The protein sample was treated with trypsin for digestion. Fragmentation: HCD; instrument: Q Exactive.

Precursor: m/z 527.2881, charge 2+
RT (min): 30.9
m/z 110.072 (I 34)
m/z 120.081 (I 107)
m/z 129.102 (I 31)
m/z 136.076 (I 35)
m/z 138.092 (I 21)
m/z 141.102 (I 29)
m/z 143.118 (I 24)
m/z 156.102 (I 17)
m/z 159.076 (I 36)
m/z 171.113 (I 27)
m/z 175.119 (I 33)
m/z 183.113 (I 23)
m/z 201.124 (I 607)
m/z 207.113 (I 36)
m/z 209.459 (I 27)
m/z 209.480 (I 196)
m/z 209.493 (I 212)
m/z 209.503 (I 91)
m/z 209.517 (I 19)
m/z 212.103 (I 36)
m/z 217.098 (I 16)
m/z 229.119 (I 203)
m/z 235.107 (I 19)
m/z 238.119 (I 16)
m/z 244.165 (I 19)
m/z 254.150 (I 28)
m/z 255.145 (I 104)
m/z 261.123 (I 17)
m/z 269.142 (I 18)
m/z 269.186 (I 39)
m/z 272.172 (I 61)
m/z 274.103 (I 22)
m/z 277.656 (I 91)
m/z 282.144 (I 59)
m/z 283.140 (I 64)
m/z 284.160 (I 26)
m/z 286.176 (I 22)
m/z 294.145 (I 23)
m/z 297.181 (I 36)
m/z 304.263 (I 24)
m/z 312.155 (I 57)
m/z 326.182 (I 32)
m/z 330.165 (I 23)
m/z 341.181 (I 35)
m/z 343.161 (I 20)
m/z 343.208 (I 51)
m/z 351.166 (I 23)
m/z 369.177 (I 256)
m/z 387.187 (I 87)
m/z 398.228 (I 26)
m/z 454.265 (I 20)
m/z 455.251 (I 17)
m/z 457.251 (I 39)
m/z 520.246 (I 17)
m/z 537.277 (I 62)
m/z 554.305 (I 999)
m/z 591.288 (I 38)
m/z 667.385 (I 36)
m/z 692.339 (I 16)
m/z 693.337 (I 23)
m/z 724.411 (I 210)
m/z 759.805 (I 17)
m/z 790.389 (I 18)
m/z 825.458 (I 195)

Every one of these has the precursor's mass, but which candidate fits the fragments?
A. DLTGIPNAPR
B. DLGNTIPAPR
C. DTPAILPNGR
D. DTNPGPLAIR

The answer is A. The counts of b and y ions that match are 12 for A, 5 for B, 1 for C and 1 for D.

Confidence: near certain
Interpreted peaks:
143.118,int GI-28
159.076,int TG
171.113,int GI
175.119,y1
201.124,a2
212.103,int PN
229.119,b2
255.145,y2-17
269.142,y5-17^2
272.172,y2
277.656,y5^2
283.140,int PNA
312.155,b3-18
326.182,y3-17
330.165,b3
343.208,y3
369.177,b4-18
387.187,b4
457.251,y4
537.277,y5-17
554.305,y5
667.385,y6
724.411,y7
825.458,y8